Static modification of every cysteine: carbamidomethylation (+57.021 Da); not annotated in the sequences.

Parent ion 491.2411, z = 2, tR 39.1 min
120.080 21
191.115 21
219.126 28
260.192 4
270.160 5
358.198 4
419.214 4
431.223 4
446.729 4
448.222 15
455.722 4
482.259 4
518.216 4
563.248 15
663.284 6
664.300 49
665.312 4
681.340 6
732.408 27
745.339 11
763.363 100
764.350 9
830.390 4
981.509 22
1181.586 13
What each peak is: 448.222 = y_3, 563.248 = y_4, 664.300 = y_5, 763.363 = y_6, 455.722 = y_7++, 191.115 = a_2, 120.080 = F immonium
Suggested sequence: AFVTDWDK
Posterior probability: 0.99
Calculated monoisotopic mass: 980.4603 Da
Matched intensity: 58%
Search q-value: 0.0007
Taxon: Mus musculus
Neutral mass: 980.468 Da
Order not fixed by the main ion series: W6-K8

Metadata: The biological source of the sample is Mus musculus. The proteins underwent trypsin digestion. Spectrometer: TripleTOF 5600.